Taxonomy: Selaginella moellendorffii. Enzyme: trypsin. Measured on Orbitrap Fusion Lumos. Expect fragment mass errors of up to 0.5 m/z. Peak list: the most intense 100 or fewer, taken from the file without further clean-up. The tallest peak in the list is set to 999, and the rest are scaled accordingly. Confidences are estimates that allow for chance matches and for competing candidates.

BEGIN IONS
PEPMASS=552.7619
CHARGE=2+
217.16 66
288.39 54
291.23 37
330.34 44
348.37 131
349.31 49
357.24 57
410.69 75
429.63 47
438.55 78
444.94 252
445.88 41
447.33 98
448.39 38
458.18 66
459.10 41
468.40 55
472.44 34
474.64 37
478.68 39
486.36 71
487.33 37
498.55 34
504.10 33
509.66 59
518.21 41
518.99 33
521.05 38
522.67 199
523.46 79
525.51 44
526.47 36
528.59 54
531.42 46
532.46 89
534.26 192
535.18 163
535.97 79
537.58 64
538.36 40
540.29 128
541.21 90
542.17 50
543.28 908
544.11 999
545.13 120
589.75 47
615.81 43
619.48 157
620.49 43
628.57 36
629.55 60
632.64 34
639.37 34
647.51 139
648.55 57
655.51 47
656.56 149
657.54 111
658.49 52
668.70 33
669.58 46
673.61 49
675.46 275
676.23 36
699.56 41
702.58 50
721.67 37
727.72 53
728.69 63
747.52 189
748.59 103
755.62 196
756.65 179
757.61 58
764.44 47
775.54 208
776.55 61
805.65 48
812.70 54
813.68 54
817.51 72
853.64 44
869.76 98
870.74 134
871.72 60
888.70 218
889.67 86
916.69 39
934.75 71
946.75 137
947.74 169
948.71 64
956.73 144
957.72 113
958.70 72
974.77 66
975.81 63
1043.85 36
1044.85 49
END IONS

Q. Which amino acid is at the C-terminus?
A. R = arginine.

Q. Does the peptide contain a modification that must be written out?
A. None.

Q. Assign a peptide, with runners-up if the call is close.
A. SELQDEDLR (high)

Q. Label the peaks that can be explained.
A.
217.16 b(2)
288.39 y(2)
330.34 b(3)
444.94 y(7)(2+)
532.46 y(4)
544.11 p-H2O(2+)
647.51 y(5)
648.55 y(5) 13C
702.58 b(6)
775.54 y(6)
776.55 y(6) 13C
817.51 b(7)
888.70 y(7)
889.67 y(7) 13C

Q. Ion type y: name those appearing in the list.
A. y2, y4, y5, y6 and y7.